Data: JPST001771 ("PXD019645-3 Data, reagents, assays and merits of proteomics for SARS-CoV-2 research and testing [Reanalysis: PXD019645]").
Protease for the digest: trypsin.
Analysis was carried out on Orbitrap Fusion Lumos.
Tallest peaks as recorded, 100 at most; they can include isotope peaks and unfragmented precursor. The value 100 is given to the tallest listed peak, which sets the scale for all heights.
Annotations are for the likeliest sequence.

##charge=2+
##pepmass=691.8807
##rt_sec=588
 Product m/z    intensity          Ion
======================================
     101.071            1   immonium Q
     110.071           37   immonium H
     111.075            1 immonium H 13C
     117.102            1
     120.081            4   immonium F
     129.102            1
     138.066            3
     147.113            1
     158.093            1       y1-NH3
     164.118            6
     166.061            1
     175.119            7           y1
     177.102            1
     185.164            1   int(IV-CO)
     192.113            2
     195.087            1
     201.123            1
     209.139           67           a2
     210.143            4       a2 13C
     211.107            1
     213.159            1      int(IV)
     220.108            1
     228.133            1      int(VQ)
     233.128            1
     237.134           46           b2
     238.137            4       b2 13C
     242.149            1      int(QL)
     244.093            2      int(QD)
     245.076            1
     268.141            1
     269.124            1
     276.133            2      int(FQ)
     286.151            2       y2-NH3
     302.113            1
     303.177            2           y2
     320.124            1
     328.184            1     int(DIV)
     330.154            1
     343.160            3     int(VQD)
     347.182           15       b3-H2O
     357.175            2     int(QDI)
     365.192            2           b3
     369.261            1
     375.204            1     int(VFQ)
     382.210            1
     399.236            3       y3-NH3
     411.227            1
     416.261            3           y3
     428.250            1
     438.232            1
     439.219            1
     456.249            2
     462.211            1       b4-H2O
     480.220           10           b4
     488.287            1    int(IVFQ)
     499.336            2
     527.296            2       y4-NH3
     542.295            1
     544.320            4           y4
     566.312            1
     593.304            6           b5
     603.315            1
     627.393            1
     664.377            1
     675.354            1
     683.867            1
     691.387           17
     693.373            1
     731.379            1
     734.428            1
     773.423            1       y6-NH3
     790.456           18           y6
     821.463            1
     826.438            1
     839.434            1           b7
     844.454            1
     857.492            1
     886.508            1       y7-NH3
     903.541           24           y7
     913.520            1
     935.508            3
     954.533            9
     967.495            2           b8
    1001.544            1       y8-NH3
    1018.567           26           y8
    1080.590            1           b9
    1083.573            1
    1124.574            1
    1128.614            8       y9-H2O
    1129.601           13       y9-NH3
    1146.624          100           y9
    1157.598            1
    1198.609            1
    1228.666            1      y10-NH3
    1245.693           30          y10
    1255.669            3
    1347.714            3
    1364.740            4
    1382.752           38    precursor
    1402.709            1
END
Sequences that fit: {"HVQDIVFQLQR": "99%"}
PTMs: none; Chemical formula: C62H99N19O17; Error: +0.2 ppm; Bonds covered: 9 of 10